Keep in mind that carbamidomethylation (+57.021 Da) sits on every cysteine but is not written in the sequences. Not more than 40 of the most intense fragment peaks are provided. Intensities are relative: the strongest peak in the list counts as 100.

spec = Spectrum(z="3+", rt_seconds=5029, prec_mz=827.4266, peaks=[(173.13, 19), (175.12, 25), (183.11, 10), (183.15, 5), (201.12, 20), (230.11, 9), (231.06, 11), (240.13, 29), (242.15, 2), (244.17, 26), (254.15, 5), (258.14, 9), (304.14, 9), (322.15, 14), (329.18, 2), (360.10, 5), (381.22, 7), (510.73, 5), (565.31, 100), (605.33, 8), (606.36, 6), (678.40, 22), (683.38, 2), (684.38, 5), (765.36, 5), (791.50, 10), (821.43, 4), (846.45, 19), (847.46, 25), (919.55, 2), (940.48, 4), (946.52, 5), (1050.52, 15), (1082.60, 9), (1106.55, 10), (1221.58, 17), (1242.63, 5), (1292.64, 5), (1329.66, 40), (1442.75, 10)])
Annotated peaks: a2 173.13; b2-H2O 183.11; b2 201.12; internal TGA 230.11; b3-H2O 240.13; internal QL 242.15; y2 244.17; b3 258.14; internal PSH-H2O 304.14; internal PSH 322.15; b4 329.18; y3 381.22; y5 565.31; y6 678.40; precursor-H2O 3+ 821.43; y9 1082.60; y10 1242.63; y11 1329.66; y12 1442.75
Best candidate: VTGAFGFASSLISCYQLLPSHPK
How sure: 99%
Modifications: only the fixed ones | Elemental formula: C114H174N28O32S | Precursor error: +0.4 ppm | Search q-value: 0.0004 | Protein: Peroxisomal membrane protein 11C (PEX11C, Q9LQ73) | Organism: Arabidopsis thaliana | Order taken from the database: V1-T2, F5-L11, Y15-L17, P19-S20, P22-K23

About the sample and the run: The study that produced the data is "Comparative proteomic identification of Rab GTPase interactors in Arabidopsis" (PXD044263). Biological source: Arabidopsis thaliana. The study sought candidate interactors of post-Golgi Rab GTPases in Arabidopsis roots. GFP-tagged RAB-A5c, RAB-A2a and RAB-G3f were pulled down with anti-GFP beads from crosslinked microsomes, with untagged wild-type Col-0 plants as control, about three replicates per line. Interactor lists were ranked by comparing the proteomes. Sample conditions: strain: Col-0; material: roots; treatment: naphthyl acetic acid; dose: 5 µM; time: 3 days after treatment (17 days growth); medium: 0.3x Murashige and Skoog, 1% sucrose, liquid; extract: anti-GFP co-immunoprecipitation of crosslinked microsomes. Protein cleavage by trypsin. The spectra were recorded on Q Exactive.